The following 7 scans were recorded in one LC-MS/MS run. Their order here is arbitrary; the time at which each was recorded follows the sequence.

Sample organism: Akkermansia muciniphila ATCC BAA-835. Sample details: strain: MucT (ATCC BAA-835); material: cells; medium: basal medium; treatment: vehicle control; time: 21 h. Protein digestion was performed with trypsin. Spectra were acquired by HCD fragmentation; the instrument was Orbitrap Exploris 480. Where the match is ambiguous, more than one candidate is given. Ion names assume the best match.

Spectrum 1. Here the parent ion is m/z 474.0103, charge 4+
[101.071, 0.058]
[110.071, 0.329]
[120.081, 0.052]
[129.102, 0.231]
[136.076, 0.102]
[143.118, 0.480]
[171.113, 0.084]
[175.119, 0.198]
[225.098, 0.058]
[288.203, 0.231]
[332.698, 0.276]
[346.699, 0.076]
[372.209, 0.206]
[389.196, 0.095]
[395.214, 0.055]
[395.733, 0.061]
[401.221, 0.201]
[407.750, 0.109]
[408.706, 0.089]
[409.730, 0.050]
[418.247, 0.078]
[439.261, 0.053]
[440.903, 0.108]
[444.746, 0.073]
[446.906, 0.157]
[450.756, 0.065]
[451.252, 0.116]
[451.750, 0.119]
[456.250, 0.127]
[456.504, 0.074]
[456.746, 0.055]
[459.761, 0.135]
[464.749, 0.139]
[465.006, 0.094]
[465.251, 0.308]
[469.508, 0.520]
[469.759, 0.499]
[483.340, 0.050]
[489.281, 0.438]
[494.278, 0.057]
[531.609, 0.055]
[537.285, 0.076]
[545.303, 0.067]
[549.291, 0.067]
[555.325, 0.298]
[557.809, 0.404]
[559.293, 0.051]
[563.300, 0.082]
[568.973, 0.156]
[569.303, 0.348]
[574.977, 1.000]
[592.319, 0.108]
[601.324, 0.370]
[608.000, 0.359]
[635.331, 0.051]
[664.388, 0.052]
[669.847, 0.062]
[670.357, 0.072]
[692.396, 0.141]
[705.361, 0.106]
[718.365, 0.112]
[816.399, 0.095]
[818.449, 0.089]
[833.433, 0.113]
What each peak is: y13+++ 574.977, precursor-H2O++++ 469.508, precursor-NH3++++ 469.759, a2 143.118, y7++ 489.281, y8++ 557.809, y9++ 601.324, y14+++ 608.000, H immonium 110.071, b5 555.325, y2 288.203, y8+++ 372.209, y9+++ 401.221, y1 175.119, y10+++ 446.906, y14++++ 456.250, y11-H2O++ 718.365, y6++ 407.750, y9-H2O++ 592.319, Y immonium 136.076, b2 171.113, y12+++ 537.285, b6++ 346.699, y14++++ isotope 456.504, y4 545.303, y8-NH3++ 549.291, Q immonium 101.071, internal-HS 225.098
Proposed sequence: AVLRDHSHYLRQELR
Confidence: near certain
tR = 13.0 min

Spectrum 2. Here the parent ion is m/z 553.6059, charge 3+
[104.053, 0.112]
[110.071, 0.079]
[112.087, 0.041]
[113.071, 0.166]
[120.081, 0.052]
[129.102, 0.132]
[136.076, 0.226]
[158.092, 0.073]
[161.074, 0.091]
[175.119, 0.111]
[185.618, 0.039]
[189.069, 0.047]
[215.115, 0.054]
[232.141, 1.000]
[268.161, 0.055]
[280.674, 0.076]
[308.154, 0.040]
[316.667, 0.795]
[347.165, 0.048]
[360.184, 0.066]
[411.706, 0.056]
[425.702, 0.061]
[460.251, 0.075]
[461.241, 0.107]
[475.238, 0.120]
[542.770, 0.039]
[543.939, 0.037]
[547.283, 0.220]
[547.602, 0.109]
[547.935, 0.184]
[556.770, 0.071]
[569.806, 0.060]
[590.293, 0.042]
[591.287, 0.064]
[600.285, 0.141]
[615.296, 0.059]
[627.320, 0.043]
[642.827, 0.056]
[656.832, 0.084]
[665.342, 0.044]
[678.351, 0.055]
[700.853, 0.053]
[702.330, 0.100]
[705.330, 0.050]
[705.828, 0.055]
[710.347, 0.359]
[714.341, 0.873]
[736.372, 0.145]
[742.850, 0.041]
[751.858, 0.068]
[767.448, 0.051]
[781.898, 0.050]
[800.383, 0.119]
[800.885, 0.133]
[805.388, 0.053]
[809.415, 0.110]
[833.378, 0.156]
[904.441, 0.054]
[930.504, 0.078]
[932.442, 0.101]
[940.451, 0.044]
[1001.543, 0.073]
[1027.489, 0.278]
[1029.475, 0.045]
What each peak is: y2 232.141, b12++ 714.341, b5++ 316.667, y6 710.347, y9 1027.489, Y immonium 136.076, y5 547.283, precursor-NH3+++ 547.935, b7-NH3 833.378, b10++ 600.285, b8++ 475.238, M immonium 104.053, y1 175.119, y7 809.415, precursor-H2O+++ 547.602, b8-NH3 932.442, b6-NH3 702.330, b11++ 656.832, y4 460.251, y1-NH3 158.092, b9++ 556.770, y13++ 751.858, b6++ 360.184, b7++ 425.702, b5-NH3 615.296, b12-NH3++ 705.828, y2-NH3 215.115, F immonium 120.081, b12-H2O++ 705.330, y3 347.165, y8 940.451, b13++ 742.850, R-NH3 immonium 112.087, b5-NH3++ 308.154, b3++ 185.618
Proposed sequence: RGRFDSMVYSLDGR
Confidence: near certain
tR = 25.8 min

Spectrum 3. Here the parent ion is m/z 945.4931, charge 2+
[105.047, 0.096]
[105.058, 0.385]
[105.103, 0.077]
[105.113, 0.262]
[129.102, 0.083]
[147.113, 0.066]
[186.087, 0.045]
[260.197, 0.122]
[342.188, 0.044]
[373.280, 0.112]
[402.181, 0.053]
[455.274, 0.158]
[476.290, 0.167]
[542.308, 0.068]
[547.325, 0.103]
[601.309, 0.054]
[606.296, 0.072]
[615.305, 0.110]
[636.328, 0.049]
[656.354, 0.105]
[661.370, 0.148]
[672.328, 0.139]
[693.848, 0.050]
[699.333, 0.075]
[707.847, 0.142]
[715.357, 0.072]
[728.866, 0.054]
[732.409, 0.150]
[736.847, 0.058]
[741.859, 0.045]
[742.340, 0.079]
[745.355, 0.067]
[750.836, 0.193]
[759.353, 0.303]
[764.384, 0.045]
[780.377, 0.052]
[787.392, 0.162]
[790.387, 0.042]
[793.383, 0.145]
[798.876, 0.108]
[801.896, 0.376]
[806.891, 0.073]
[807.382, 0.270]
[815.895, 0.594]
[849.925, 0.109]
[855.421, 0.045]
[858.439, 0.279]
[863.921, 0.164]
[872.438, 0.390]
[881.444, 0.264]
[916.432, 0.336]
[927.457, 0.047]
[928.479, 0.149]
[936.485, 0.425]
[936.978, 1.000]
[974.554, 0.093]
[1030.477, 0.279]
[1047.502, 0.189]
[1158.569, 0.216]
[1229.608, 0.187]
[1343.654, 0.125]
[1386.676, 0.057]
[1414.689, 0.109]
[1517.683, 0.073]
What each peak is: precursor-NH3++ 936.978, b15++ 815.895, precursor-H2O++ 936.485, b16++ 872.438, b8 916.432, b14++ 759.353, y16-H2O++ 858.439, b9 1030.477, b15-NH3++ 807.382, b10 1158.569, b14-NH3++ 750.836, b11 1229.608, y4 476.290, b16-NH3++ 863.921, b7 787.392, b4 455.274, y7 732.409, y6 661.370, b13++ 707.847, b12++ 672.328, b12 1343.654, y2 260.197, y3 373.280, b11++ 615.305, b13 1414.689, b6 656.354, y5 547.325, y9 974.554, y1-H2O 129.102, b13-NH3++ 699.333, b14 1517.683, b15-H2O++ 806.891, b11-H2O++ 606.296, b5 542.308, y1 147.113, internal-NACI 402.181, internal-GQ 186.087, b3 342.188
Proposed sequence: RGQISNMENKANACILK
Confidence: near certain
tR = 20.1 min

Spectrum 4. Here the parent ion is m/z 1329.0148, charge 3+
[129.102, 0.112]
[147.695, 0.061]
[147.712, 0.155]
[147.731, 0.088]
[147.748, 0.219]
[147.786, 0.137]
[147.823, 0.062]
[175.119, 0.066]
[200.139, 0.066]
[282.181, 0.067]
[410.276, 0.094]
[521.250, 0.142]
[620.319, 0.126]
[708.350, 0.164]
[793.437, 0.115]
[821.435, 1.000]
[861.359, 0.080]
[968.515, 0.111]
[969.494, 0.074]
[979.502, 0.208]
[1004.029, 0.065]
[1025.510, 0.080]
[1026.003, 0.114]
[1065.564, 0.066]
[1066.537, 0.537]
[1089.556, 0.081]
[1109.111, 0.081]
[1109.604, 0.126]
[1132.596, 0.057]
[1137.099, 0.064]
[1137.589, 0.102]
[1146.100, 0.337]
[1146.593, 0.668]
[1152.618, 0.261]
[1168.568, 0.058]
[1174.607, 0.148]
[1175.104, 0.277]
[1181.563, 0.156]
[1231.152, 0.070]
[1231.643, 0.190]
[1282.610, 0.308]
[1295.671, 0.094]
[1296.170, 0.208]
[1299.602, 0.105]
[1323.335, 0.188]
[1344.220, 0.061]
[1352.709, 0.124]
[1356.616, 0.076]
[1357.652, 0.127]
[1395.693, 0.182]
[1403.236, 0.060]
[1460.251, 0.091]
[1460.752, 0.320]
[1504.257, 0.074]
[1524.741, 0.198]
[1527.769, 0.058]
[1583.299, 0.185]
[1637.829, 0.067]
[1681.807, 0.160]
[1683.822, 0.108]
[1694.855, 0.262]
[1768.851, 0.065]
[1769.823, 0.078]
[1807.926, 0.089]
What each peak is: b7 821.435, b21++ isotope 1146.593, y9 1066.537, b21++ 1146.100, y27++ 1460.752, y11 1282.610, b22++ isotope 1175.104, y15 1694.855, y21++ 1152.618, y8 979.502, b24++ isotope 1296.170, y13 1524.741, b23++ isotope 1231.643, precursor-NH3+++ 1323.335, y12 1395.693, b6 708.350, b15 1681.807, y10 1181.563, b22++ 1174.607, y4 521.250, y20++ isotope 1109.604, y5 620.319, a7 793.437, b19++ isotope 1026.003, y17++ 968.515, b11 1299.602, b21-NH3++ 1137.589, internal-PLAK 410.276, b24++ 1295.671, b27++ 1460.251, y16 1807.926, y20++ 1109.111, b20++ 1089.556, b19++ 1025.510, b12 1356.616, b23++ 1231.152, y14 1637.829, internal-PLA 282.181, b9 1065.564, y1 175.119, internal-AK 200.139, y18++ 1004.029, b16 1768.851, b21-H2O++ 1137.099, b10 1168.568
Proposed sequence: GRTMYVIPFCMGPLDSPLAKIGIEITDSPYVVTNMR
Confidence: near certain
tR = 55.7 min

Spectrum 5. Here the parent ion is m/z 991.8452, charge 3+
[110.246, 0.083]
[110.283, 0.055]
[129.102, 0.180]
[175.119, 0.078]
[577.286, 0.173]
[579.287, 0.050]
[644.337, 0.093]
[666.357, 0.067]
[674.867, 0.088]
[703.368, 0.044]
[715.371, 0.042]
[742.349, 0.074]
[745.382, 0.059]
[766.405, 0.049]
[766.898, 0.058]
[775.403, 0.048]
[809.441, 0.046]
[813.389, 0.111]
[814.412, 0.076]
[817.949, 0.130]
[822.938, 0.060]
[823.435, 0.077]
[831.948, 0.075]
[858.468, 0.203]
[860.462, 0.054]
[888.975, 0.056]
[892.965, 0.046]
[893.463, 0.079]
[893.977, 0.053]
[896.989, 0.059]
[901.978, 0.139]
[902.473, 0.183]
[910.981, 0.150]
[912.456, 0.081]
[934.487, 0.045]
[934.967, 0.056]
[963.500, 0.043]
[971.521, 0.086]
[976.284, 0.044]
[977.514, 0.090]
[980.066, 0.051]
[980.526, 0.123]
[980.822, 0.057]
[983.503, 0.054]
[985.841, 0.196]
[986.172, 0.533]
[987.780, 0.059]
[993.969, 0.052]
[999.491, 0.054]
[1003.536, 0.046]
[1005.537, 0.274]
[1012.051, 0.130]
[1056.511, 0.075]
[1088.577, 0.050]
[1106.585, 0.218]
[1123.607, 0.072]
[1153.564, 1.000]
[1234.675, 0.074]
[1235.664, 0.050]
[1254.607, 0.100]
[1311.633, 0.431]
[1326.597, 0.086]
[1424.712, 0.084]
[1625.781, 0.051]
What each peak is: y10 1153.564, precursor-NH3+++ 986.172, y12 1311.633, b9 1005.537, b10 1106.585, b8 858.468, precursor-H2O+++ 985.841, b18-NH3++ 902.473, y10++ 577.286, b18++ 910.981, b18-H2O++ 901.978, y6 813.389, y11 1254.607, b6 644.337, b12++ 674.867, y13 1424.712, y7 912.456, y1 175.119, b16-NH3++ 823.435, b16++ 831.948, y9 1056.511, y5 742.349, b11 1234.675, b12-NH3++ 666.357, b16-H2O++ 822.938, b7 745.382, b15-NH3++ 766.898, y8 999.491, b17++ 860.462, y16 1625.781, b10-H2O 1088.577, y4 579.287, b15-H2O++ 766.405, b15++ 775.403, b13++ 703.368
Proposed sequence: SASELRTLFTKNGGSIGTPGSVAYQFER
Confidence: near certain
tR = 33.1 min

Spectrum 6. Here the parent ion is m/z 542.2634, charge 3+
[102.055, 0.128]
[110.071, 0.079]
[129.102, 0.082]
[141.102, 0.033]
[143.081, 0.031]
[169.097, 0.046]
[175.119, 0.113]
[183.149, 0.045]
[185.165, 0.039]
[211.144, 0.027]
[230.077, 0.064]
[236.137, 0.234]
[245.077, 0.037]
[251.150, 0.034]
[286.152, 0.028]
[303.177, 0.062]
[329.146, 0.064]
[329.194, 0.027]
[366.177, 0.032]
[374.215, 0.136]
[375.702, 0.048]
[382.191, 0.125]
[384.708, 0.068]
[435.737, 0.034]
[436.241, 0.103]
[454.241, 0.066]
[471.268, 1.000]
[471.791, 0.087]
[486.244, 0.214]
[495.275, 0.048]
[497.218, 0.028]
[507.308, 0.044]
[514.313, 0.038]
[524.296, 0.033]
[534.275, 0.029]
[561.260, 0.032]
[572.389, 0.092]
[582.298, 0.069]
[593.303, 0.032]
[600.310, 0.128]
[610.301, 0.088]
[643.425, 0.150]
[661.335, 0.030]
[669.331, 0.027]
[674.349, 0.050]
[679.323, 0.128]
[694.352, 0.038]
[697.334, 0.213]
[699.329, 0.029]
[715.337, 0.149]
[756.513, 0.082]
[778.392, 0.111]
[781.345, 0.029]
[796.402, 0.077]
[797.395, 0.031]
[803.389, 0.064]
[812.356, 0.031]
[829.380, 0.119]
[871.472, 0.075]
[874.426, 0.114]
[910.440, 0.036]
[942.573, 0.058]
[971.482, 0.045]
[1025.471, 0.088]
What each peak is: y4 471.268, y4++ 236.137, b6 697.334, y6 715.337, y3 374.215, y5 600.310, E immonium 102.055, b6-H2O 679.323, b3 382.191, y7 829.380, y1 175.119, b7-H2O 778.392, b5 610.301, b9 1025.471, H immonium 110.071, b7 796.402, y5-H2O 582.298, y4-NH3 454.241, internal-ND 230.077, y2 303.177, b4 495.275, internal-PA 169.097, internal-DE 245.077, b8 910.440, internal-HL 251.150, internal-PA-CO 141.102, internal-HLD 366.177, y7-NH3 812.356, y2-NH3 286.152, internal-MHLD 497.218
Proposed sequence: IMHLDSVNDEPAQR
Confidence: near certain
Likely also present: AAGEIAGLKVR (2+, m/z 542.83): b2 143.081, b4 329.146, y5 572.389, y6 643.425, y7 756.513, y9 942.573
tR = 18.5 min

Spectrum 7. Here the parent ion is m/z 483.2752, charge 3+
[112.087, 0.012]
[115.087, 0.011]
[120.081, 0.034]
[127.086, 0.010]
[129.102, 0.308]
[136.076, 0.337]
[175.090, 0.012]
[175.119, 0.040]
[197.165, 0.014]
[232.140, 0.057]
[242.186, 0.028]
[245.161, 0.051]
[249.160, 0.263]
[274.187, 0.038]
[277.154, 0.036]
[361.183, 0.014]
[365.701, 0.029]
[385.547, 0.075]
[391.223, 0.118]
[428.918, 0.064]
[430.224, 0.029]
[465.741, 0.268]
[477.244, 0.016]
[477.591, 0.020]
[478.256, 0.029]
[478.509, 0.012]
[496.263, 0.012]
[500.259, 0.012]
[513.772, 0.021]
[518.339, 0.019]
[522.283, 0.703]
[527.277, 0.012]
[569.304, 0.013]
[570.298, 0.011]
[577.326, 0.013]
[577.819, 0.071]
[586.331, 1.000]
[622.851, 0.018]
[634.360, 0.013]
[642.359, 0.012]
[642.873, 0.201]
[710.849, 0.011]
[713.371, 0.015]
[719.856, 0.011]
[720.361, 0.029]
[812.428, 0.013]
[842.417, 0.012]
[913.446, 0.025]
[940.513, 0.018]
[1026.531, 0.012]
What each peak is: y10++ 586.331, y9++ 522.283, Y immonium 136.076, y8++ 465.741, a2 249.160, y11++ 642.873, y10+++ 391.223, y10-NH3++ 577.819, y11+++ 428.918, y2 232.140, y1 175.119, b2 277.154, y6++ 365.701, y7++ 430.224, internal-LK 242.186, y8-NH3 913.446, y9-NH3++ 513.772, b4 518.339, y6-NH3 713.371, y3 361.183, y10-H2O++ 577.326, y11-NH3++ 634.360, R-NH3 immonium 112.087, y4-NH3 500.259, y9-NH3 1026.531, y7-NH3 842.417
Proposed sequence: YLKLAENVREGR
Confidence: near certain
tR = 15.7 min